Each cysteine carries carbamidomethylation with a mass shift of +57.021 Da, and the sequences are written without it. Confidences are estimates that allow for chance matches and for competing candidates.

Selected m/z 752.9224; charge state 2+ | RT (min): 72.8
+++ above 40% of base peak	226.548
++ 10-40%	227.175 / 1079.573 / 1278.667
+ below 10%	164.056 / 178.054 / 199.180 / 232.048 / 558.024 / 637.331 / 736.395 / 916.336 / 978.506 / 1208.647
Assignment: ILAQTEIVGLYER
Probability: 0.90
Could also be: none
PTMs: none; Formula: C68H113N17O21; Theoretical neutral mass: 1503.8297 Da; Precursor mass error: +0.4 ppm; Protein: Phospholipid-binding protein, PBP family (Ferpe_0486, H9UAT1); Residues: 141-153; Species: Fervidobacterium pennivorans; Stretches of unproven order: A3-Q4, T5-I7, G9-R13
Fragment annotation: a2 199.180, b2 227.175, y5 637.331, y6 736.395, y9 1079.573, y11 1278.667

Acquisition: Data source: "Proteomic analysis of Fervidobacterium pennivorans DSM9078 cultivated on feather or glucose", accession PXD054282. The origin of the sample is Fervidobacterium pennivorans DSM 9078. Recorded for this sample: strain: DSM 9078; genome: CP003260. Protein digestion was performed with trypsin. Instrument = Orbitrap Exploris 480.